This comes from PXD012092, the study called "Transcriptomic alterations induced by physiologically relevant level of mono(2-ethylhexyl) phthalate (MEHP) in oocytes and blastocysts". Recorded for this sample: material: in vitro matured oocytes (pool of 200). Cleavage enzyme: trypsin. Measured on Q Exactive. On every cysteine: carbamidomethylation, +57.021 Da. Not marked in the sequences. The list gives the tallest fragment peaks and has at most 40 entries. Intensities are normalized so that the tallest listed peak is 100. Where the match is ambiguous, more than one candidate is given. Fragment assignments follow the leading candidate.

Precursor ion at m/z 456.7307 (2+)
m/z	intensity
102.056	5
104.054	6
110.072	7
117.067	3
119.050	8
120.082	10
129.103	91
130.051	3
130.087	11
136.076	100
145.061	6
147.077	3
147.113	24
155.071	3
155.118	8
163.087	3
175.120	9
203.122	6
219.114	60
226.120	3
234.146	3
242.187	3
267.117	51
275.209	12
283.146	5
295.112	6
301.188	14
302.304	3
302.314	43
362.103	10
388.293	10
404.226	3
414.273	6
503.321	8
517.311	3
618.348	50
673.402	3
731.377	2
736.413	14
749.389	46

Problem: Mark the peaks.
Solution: 136.076 imm(Y); 129.103 y1-H2O; 267.117 a2; 618.348 y5; 749.389 y6; 147.113 y1; 275.209 y2; 130.087 y1-NH3; 388.293 y3; 362.103 internal-MDD; 503.321 y4; 295.112 b2; 104.054 imm(M); 242.187 internal-LK; 731.377 y6-H2O

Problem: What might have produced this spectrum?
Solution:
1. YMDDLKK (99%)